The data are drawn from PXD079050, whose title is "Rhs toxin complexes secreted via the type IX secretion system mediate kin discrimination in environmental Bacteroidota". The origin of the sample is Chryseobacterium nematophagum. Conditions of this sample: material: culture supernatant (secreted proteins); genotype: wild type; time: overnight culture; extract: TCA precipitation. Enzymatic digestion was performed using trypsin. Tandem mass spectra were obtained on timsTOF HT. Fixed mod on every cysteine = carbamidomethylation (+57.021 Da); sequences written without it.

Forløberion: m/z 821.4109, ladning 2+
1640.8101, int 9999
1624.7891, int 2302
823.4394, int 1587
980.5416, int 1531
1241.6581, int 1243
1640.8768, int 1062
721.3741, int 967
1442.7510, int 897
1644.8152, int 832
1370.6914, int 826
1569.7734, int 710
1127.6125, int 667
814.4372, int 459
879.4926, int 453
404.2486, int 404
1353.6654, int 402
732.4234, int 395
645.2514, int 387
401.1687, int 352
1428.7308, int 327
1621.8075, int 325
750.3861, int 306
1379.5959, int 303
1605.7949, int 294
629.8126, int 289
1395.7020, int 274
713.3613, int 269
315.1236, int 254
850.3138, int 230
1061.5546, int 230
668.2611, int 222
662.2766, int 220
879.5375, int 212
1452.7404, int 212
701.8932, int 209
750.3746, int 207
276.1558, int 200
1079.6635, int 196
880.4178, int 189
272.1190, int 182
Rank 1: AEAENFTFNTIKEK (99%)
Calculated monoisotopic mass: 1640.8046 Da; Backbone bonds with an ion: 9 of 13; Source protein: Uncharacterized protein (D1632_13200, A0A3M7L9A7); Neutral mass: 1640.807 Da; Residues the ladder does not order: A1-E2, N9-I11, E13-K14
Assigned peaks: 980.5416 (y8); 1241.6581 (y10); 721.3741 (y12^2); 1370.6914 (y11); 1127.6125 (y9); 879.4926 (y7); 404.2486 (y3); 1353.6654 (y11-NH3); 732.4234 (y6); 645.2514 (b6-NH3); 401.1687 (b4); 662.2766 (b6); 276.1558 (y2); 272.1190 (b3)